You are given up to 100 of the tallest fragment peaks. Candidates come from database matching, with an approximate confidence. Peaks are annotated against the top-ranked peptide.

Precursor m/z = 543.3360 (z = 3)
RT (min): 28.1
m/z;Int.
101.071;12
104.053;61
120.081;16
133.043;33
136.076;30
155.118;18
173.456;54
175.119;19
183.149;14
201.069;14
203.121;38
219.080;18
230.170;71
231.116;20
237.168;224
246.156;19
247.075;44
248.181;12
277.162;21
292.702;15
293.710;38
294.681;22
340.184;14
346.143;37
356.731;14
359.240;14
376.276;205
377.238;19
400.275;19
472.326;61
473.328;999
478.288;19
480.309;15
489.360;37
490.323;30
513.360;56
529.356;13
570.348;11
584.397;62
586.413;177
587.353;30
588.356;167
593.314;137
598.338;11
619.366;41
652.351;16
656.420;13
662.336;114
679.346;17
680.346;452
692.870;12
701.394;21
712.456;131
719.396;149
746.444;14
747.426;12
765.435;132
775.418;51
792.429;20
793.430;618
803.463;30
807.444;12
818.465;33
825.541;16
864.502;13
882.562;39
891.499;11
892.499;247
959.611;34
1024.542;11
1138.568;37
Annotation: 376.28 y1 | 489.36 y2 | 586.41 y3 | 293.71 y3++ | 746.44 y4 | 803.46 y5 | 400.28 b2 | 513.36 b3 | 584.40 b4 | 712.46 b5 | 825.54 b6 | 882.56 b7 | 101.07 immonium Q | 133.04 immonium C(cam) | 230.17 whole tag
Sequence: (+229.16)-AVLAQLGC(+57.02)PIK(+229.16) (99%)
Molecular formula: C68[13C]8H132N16[15N]2O18S; Bond coverage: 9 of 10; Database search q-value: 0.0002; From protein: NLR family member X1 (NLRX1, Q86UT6); Location: 637-647; Protein's organism: Homo sapiens; Observed mass: 1626.986 Da

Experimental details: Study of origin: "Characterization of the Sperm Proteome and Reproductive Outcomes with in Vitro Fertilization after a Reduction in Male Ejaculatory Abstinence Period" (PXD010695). The sample derives from Homo sapiens. Experimental condition: material: sperm from semen; clinical group: normal. Proteins were digested with trypsin. How were the spectra acquired? On Orbitrap Fusion, using HCD.